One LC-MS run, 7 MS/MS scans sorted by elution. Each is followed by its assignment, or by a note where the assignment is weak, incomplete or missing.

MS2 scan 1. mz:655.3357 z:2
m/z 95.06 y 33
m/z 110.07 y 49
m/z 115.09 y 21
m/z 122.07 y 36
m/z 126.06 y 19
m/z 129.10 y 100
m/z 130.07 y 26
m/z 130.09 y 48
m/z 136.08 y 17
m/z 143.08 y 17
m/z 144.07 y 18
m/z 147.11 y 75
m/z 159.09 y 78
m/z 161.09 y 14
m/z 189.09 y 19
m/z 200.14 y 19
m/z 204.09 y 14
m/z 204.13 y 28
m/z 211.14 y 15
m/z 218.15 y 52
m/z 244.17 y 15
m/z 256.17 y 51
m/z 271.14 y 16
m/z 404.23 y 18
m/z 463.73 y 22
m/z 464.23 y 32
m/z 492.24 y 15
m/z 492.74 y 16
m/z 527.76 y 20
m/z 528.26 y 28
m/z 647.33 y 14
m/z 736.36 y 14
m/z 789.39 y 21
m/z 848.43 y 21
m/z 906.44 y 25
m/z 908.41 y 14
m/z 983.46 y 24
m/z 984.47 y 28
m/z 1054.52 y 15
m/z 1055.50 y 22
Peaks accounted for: none made
Sequence: none found

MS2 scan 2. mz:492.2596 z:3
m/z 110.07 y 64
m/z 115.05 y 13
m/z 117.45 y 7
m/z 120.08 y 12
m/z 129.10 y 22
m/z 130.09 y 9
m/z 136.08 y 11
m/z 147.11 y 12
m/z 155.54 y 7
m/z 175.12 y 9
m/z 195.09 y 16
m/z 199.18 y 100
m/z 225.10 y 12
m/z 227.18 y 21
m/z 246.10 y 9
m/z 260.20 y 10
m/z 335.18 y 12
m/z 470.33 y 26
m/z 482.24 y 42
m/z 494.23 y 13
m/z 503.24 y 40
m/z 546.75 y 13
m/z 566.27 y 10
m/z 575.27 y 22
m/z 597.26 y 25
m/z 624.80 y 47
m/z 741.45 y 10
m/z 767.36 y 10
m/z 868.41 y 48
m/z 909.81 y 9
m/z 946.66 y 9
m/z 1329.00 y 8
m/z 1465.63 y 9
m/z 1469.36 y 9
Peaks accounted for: none made
Sequence: not identified

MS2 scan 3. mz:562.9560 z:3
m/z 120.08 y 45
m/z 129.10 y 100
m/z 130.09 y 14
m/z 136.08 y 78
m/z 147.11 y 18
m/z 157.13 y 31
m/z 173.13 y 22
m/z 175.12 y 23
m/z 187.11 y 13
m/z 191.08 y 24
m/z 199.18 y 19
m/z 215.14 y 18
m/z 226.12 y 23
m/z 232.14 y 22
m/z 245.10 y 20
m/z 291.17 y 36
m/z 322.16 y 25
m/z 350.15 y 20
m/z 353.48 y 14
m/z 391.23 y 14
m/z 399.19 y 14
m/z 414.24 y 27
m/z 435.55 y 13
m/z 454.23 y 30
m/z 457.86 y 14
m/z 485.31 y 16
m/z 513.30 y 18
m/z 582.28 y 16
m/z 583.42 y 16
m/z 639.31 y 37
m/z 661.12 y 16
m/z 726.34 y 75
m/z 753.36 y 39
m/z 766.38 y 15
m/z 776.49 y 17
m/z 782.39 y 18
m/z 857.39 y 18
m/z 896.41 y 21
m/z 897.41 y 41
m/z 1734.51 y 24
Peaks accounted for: none made
Sequence: no peptide assigned

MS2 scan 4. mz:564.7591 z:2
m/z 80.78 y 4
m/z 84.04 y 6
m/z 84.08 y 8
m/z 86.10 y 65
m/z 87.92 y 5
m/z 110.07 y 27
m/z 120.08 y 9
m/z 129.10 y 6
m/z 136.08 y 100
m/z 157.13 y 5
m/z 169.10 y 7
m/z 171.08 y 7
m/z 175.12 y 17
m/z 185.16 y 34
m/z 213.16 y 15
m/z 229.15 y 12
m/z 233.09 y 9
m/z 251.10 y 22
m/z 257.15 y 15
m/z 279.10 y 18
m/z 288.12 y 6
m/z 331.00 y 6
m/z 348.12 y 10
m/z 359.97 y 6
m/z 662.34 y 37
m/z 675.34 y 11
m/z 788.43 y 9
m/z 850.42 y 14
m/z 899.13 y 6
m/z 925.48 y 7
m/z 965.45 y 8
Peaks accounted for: none made
Sequence: no confident match

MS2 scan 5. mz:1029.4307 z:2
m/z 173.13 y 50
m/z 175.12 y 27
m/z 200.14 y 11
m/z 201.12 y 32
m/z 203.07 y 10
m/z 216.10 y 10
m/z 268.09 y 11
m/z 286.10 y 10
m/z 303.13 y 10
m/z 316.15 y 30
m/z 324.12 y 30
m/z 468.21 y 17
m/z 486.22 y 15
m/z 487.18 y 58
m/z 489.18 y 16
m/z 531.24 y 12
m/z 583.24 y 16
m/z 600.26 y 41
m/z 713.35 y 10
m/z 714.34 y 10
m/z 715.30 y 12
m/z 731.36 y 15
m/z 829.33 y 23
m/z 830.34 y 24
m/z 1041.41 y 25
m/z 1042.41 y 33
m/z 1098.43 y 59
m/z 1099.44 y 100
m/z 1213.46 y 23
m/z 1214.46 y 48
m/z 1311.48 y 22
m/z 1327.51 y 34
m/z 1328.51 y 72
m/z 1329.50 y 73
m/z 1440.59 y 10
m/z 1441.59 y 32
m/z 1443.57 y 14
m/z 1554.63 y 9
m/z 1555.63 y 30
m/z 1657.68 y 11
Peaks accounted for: none made
Sequence: not identified

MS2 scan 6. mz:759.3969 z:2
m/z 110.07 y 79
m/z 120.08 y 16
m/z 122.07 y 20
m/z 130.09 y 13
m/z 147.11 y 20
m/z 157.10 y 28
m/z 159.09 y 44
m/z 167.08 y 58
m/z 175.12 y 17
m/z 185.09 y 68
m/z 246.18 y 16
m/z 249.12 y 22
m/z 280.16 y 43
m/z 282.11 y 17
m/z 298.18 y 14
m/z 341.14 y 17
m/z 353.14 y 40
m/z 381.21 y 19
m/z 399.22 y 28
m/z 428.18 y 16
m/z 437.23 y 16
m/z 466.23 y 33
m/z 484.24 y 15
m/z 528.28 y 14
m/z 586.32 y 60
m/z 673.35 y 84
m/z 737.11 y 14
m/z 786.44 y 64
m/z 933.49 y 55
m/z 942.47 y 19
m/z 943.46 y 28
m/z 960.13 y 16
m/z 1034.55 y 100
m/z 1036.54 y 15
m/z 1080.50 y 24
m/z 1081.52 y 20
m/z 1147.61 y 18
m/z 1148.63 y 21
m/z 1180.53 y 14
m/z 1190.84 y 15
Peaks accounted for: none made
Sequence: not identified

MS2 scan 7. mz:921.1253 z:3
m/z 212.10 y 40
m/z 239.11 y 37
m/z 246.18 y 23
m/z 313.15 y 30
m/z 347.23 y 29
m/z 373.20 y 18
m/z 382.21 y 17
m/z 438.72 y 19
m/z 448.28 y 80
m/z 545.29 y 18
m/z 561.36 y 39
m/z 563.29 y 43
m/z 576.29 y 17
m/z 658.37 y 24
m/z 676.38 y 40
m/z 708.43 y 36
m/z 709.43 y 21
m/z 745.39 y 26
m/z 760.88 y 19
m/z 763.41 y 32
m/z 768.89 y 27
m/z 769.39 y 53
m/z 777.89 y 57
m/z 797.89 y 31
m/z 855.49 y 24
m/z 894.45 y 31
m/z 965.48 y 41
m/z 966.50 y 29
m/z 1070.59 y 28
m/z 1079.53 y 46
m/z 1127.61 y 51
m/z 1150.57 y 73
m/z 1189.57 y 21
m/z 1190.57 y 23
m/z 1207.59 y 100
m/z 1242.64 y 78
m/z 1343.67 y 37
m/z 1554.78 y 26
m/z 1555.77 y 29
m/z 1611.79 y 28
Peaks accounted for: none made
Sequence: no confident match

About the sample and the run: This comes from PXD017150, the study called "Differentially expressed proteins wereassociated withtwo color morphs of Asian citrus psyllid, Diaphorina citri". The sample derives from Diaphorina citri. Whole psyllids cryoground, TCA/acetone precipitation, urea/TEAB resuspension, DTT reduction, MMTS alkylation, trypsin digestion, MCX SPE cleanup; LC-MS/MS on a Q Exactive. The enzyme used for digestion was trypsin. Tandem mass spectra were obtained on Q Exactive.